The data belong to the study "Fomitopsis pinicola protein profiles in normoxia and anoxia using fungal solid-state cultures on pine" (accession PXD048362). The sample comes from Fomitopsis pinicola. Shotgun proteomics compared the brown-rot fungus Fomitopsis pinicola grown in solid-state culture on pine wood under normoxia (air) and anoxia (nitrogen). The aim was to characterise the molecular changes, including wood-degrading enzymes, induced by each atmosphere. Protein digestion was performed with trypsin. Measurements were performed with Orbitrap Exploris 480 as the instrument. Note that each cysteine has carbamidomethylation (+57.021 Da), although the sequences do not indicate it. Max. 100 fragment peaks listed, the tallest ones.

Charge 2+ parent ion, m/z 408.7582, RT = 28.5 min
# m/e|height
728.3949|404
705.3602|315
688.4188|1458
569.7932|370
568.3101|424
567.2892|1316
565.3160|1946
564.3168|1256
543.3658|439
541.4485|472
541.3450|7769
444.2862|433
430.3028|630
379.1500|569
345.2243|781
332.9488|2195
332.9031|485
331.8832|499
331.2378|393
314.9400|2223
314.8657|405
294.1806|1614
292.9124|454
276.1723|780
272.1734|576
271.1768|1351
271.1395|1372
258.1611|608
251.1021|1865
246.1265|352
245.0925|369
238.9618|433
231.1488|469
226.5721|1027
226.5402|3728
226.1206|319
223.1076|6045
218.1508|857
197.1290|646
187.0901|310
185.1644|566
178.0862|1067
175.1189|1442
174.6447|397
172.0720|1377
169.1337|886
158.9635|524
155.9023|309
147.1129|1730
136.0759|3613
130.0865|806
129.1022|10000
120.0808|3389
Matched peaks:
mz,ion
541.3450,y5
120.0808,imm(F)
688.4188,y6
175.1189,y1
271.1768,y5^2
345.2243,y3
276.1723,b2
258.1611,b2-H2O
Peptide matches:
#1 KFPVLGR | 0.95
Modifications: none
Precursor mass error: +0.1 ppm
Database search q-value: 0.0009
Protein: Succinate dehydrogenase [ubiquinone] cytochrome b small subunit (FOMPIDRAFT_1037709, S8FHQ6)
Observed mass: 815.502 Da